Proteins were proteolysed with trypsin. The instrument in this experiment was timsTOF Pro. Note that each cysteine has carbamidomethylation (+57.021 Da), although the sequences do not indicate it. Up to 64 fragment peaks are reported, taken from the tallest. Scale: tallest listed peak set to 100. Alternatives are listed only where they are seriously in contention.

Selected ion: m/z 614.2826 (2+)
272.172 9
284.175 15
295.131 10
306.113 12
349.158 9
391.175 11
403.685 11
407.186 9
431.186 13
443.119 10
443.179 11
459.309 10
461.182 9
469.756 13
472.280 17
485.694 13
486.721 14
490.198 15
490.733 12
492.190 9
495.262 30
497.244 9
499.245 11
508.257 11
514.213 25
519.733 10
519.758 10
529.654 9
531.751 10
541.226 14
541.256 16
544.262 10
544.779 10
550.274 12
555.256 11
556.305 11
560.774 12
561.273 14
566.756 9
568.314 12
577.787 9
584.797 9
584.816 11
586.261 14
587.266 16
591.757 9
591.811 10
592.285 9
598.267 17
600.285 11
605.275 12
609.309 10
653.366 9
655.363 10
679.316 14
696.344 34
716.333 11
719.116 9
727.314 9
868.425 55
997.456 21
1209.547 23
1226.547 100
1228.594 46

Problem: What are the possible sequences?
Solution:
* [+42.0106]-STETASNPNHK, probability 99%

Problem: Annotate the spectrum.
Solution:
  868.425 y8
  696.344 y6
  495.262 y4
  514.213 b5-H2O
  997.456 y9
  541.256 y10-NH3^2+
  284.175 y2
  679.316 y6-NH3
  541.226 b10^2+
  490.733 y9-NH3^2+
  605.275 p-H2O^2+
  499.245 y9^2+
  443.179 b4-H2O
  609.309 y5
  461.182 b4
  349.158 PNH internal
  592.285 y5-NH3

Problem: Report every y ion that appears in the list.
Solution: y2, y4, y5, y6, y8 and y9.

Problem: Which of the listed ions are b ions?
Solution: b4 and b10.